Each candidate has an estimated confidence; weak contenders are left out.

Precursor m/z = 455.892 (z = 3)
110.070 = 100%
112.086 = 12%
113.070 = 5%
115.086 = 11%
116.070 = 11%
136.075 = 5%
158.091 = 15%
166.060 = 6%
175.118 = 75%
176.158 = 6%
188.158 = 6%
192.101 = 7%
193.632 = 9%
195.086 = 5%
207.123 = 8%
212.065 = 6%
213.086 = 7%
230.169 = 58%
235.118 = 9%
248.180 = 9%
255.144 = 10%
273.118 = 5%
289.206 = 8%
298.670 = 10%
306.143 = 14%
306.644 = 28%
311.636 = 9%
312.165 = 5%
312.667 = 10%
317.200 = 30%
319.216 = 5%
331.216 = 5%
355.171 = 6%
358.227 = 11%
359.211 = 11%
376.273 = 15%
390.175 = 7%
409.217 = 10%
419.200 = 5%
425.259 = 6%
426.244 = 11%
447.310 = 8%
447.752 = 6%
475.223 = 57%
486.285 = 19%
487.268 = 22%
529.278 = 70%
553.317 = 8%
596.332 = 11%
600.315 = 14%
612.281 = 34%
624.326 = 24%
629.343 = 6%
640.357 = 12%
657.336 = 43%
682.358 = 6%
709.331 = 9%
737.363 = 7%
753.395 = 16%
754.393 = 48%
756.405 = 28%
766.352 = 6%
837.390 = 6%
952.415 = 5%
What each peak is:
110.070	H immonium
112.086	R-NH3 immonium
158.091	y1-NH3
175.118	y1
195.086	int HG
207.123	int PH-CO
213.086	int PD
230.169	intact tag
235.118	int PH
273.118	y2-NH3
289.206	a1
306.644	y5^2
317.200	b1
355.171	y6^2
419.200	y8^2
475.223	y4
529.278	b3
600.315	b4
612.281	y5
629.343	a5
657.336	b5
709.331	y6
754.393	b6
766.352	y7
837.390	y8
952.415	y9
Possible peptides:
#1 [TMT6plex]-SPDAGPHGQDR: 0.99
Molecular formula: C53[13C]4H89N18[15N]O20 | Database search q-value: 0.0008 | Measured neutral mass: 1364.654 Da | Termini: one end was not made by the enzyme

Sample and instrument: Protease for the digest: trypsin. Which fragmentation method? HCD.